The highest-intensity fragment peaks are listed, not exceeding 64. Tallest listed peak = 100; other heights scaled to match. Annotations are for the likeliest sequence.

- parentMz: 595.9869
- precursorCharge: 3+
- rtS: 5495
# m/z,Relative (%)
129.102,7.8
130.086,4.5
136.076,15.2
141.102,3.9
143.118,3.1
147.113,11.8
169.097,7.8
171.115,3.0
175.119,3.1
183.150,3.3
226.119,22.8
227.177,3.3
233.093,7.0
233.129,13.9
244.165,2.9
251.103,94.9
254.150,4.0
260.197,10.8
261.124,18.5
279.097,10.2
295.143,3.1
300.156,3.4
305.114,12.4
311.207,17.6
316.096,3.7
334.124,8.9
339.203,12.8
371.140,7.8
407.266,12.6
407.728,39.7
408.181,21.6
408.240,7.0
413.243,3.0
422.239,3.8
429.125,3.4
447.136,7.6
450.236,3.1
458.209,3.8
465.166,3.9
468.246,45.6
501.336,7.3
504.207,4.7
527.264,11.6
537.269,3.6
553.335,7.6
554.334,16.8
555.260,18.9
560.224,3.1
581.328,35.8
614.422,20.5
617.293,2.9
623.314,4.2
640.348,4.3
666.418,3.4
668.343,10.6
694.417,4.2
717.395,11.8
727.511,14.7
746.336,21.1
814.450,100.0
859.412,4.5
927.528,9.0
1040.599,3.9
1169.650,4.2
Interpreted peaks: 814.450: y6 | 251.103: a2 | 468.246: internal PAGIE | 407.728: y6++ | 581.328: internal PAGIEI | 226.119: internal PAG | 746.336: b7 | 555.260: internal PYFF | 261.124: internal YP | 554.334: y4 | 136.076: imm(Y) | 233.129: internal YP-CO | 339.203: internal PAGI | 407.266: y3 | 147.113: y1 | 717.395: y5 | 260.197: y2 | 668.343: internal PYFFL | 279.097: b2 | 927.528: y7 | 129.102: y1-H2O | 169.097: internal PA | 504.207: b5 | 130.086: y1-NH3 | 859.412: b8 | 1169.650: y9 | 141.102: internal PA-CO | 458.209: internal YFF | 300.156: internal GIE | 227.177: internal IL | 143.118: internal GI-CO | 295.143: internal FF | 413.243: internal GIEI | 171.115: internal GI | 617.293: b6
Candidate: DYPAGIEILPYFFLK
Certainty: 99%
Close rivals: none close
Modified residues: none
Theoretical neutral mass: 1784.9389 Da
Mass error: -0.0 ppm
Share of listed intensity explained: 74%
Cleavages seen: 11 of 14
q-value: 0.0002
From protein: Glycoside hydrolase family 31 (PSYICH_LOCUS4516, A0A9P0CPN3)
Organism: Psylliodes chrysocephalus
Precursor neutral mass: 1784.939 Da
Order not shown by the fragments: D1-Y2, P3-G5

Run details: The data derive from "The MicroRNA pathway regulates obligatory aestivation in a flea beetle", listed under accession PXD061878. The biological source of the sample is Psylliodes chrysocephalus. The sample was digested using trypsin. The spectra come from Q Exactive, and fragmentation was by HCD.